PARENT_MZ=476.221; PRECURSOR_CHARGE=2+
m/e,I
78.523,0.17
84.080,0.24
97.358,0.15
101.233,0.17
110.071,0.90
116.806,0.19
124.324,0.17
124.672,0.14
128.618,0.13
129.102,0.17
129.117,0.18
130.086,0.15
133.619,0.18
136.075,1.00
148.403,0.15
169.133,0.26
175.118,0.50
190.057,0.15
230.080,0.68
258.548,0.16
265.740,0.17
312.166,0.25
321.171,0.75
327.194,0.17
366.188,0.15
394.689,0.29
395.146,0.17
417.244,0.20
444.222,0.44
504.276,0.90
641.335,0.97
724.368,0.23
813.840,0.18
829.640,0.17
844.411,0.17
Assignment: YM[Oxidation]HSLER
Reliability: near certain
PTMs: oxidation on M2 | Calculated monoisotopic mass: 950.4280 Da | Backbone bonds with an ion: 5 of 6 | Measured neutral mass: 950.427 Da | Order not shown by the fragments: L5-E6
Assigned peaks:
| m/z | ion |
|---|---|
| 175.118 | y1 |
| 417.244 | y3 |
| 504.276 | y4 |
| 641.335 | y5 |
| 321.171 | y5^2 |
| 394.689 | y6^2 |
| 312.166 | y5-18^2 |
| 724.368 | y6-64 |
| 444.222 | p-64^2 |
| 110.071 | H immonium |
| 136.075 | Y immonium |

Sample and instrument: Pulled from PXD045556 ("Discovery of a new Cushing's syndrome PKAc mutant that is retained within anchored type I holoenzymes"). Organisms in this study: Escherichia coli and Homo sapiens. Sample details: material: purified recombinant PKA catalytic subunit; genotype: PKAc W196G; method: nano-LC C18, Orbitrap Fusion, HCD DDA.